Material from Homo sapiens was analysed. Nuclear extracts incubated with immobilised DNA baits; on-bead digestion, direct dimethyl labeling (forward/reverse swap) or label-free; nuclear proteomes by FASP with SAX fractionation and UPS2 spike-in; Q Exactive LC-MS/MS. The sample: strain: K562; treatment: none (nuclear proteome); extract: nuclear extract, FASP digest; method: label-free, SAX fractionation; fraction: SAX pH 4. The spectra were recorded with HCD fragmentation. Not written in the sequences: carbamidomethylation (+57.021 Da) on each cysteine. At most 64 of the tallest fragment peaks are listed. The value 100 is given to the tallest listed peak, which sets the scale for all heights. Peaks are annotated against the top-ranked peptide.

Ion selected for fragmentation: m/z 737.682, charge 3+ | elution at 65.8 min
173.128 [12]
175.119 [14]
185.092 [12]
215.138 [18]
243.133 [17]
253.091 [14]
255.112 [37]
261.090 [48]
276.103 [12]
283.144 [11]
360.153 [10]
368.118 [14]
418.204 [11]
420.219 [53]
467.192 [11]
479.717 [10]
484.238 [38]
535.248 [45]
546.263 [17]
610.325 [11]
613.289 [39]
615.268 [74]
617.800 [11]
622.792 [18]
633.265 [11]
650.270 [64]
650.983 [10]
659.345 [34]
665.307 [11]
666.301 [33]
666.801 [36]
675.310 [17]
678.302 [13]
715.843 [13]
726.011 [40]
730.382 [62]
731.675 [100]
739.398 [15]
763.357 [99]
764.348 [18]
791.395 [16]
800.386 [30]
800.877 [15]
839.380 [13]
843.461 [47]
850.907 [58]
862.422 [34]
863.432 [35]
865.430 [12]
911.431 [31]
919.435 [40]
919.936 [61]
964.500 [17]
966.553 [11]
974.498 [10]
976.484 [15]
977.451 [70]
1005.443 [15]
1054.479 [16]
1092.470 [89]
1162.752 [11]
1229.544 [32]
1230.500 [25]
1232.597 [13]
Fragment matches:
y1 175.12
y4 420.22
y5 535.25
y6 650.27
y7 763.36
y8 862.42
y9 977.45
y10 1092.47
y11 1229.54
y11 2+ 615.27
y15 2+ 800.39
y16 2+ 850.91
y17 2+ 919.44
y17 3+ 613.29
y18 3+ 650.98
b2 261.09
b11 2+ 617.80
b12 2+ 675.31
b6-H2O 665.31
b8-H2O 865.43
b9-H2O 964.50
b12-H2O 2+ 666.30
b13-H2O 2+ 715.84
p-H2O 3+ 731.68
int HD 253.09
int HDD 368.12
b12-H2O 2+ isotope 666.80
y8 isotope 863.43
y17 2+ isotope 919.94
ID: EMIHTASLVHDDVIDDASSR
P(correct): 99%
Mods: none
Matched intensity: 63%
Precursor neutral mass: 2210.024 Da
Order not fixed by the main ion series: E1-M2, A6-V9, A17-S19
Further peaks fit a co-eluting peptide: IEEEMLALQNER/2 at m/z 737.86, with b2 243.13, y3 418.20, y4 546.26, y5 659.35, y6 730.38, y7 843.46, y10 1232.60